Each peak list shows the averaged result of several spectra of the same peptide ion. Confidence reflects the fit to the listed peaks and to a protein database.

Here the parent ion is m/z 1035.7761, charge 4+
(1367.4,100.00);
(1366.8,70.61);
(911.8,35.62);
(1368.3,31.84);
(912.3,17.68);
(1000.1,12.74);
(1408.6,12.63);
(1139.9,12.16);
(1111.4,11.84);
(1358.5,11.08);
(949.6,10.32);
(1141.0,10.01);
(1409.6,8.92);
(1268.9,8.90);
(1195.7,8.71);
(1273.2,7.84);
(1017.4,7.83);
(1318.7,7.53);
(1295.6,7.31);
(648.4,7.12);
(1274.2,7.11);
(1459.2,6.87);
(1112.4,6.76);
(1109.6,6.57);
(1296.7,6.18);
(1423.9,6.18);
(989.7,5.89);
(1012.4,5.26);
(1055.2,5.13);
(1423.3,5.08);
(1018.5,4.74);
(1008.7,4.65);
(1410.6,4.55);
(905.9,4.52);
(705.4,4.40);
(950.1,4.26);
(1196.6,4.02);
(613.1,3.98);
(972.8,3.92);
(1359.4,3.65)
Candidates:
1. SVHPYEVAEVIALPVEQGNPPYLHWVHQVTESVSGSGK	0.90
Modifications: none; Formula: C188H283N49O57; Theoretical neutral mass: 4139.0752 Da; Cleavages seen: 6 of 37; Protein: Protein CutA (Cuta, Q6MGD0); Protein positions: 137-174; Protein's organism: Rattus norvegicus; Stretches of unproven order: S1-E9, V10-A12, P14-V15, E16-Q17, G18-Y22, L23-K38
Marked peaks:
1139.9  y21^2
1268.9  y23^2
1366.8  y25^2
911.8  y25^3
1423.3  y26^2
1012.4  b9
1295.6  b12
648.4  b12^2
1408.6  b13
1195.7  b22^2
1111.4  b10 or y20^2
1296.7  b12 13C
1409.6  b13 13C

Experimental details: The sample under study is from Rattus norvegicus. Fragmented using CID. Fragment masses are of low resolution, good to about 0.5 m/z.